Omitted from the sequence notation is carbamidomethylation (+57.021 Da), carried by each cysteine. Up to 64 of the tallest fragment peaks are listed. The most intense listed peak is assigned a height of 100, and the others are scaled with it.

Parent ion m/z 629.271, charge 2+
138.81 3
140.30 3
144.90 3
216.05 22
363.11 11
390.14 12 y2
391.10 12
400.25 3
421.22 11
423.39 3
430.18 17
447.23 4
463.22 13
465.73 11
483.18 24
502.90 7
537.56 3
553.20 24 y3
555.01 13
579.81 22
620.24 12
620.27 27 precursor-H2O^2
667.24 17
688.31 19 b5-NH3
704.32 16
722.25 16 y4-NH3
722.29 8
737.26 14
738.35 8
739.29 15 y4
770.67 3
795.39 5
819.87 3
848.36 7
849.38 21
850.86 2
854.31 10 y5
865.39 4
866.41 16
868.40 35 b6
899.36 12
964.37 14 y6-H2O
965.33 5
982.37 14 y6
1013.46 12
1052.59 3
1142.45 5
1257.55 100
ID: KFQDWYY(+79.97)K
ID confidence: very strong, 99%
Not ruled out: none
Mods: phosphorylation on Y7 | Calculated mass: 1256.5267 Da | Intensity explained: 29% | Backbone bonds with an ion: 5 of 7 | Measured neutral mass: 1256.527 Da | Order not fixed by the main ion series: K1-F2, Y7-K8

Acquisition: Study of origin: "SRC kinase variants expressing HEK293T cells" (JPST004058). Sample source (organism): Homo sapiens. The sample: strain: HEK293T; material: cell lysate; extract: TiO2 phosphopeptide enrichment. The sample was digested using trypsin.